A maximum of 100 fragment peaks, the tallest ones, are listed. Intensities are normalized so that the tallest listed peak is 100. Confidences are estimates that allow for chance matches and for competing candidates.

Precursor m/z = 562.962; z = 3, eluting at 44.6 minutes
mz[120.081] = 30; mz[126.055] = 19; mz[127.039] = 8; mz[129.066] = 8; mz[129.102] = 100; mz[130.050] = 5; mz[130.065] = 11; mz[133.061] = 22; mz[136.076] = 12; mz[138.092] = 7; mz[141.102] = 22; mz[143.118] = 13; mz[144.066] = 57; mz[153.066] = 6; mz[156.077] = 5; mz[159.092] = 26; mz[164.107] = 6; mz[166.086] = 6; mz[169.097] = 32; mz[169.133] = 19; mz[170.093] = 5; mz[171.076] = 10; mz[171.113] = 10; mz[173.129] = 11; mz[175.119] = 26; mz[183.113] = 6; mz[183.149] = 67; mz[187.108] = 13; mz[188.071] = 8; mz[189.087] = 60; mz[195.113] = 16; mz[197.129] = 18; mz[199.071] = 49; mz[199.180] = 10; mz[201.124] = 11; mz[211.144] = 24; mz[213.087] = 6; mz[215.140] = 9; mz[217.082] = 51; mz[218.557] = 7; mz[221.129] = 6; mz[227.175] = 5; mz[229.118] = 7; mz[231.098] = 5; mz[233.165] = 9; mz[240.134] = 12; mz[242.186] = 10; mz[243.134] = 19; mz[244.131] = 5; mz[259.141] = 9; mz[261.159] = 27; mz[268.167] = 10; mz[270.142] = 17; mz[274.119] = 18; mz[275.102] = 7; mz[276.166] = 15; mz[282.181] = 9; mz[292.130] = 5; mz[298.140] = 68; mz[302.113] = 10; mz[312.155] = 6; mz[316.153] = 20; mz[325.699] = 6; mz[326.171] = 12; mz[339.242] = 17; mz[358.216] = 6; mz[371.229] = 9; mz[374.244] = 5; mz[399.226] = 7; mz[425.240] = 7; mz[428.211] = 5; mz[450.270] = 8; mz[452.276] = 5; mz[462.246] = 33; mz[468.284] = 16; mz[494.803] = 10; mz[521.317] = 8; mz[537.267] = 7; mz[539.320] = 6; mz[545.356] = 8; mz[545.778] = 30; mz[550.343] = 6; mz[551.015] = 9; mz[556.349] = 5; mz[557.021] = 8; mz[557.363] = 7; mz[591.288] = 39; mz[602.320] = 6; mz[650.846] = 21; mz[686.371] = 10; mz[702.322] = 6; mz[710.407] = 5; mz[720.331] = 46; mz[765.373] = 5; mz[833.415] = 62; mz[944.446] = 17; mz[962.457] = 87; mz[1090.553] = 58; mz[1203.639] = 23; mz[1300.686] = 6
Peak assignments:
962.46: y(7)
298.14: b(3)-H2O
183.15: internal PL-CO
833.42: y(6)
189.09: a(2)
1090.55: y(8)
217.08: b(2)
199.07: b(2)-H2O
720.33: y(5)
591.29: y(4)
462.25: y(3)
169.10: internal AP
545.78: y(8)^2
175.12: y(1)
159.09: immonium W
211.14: internal PL
1203.64: y(9)
141.10: internal AP-CO
650.85: y(10)^2
316.15: b(3)
243.13: internal EL
944.45: y(7)-H2O
468.28: internal PLKE
276.17: y(2)
143.12: internal VA-CO
173.13: internal TV-CO
201.12: internal TV
686.37: y(11)^2
242.19: internal LK
171.11: internal VA
268.17: internal VAP
259.14: y(2)-NH3
215.14: internal EL-CO
282.18: internal APL
371.23: internal LKE
537.27: y(8)-NH3^2
702.32: y(5)-H2O
1300.69: y(10)
602.32: y(9)^2
183.11: internal TV-H2O
710.41: internal PLKELE
Suggested sequence: DTVAPLKELEEWTR
Certainty: 99%
Alternatives: nothing close
Mods: none; Molecular formula: C75H119N19O25; Intensity explained: 60%; Cleavages seen: 12 of 13; Protein: FAD dependent oxidoreductase (CC77DRAFT_1031050, A0A177DMK7); Location: 333-346; Neutral mass: 1685.864 Da; Peptide ends: one end was not made by the enzyme; Order taken from the database: D1-T2

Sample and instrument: Sample details: organism: Alternaria alternata; material: resting conidia. Proteins were digested with trypsin. Spectra were acquired on Q Exactive.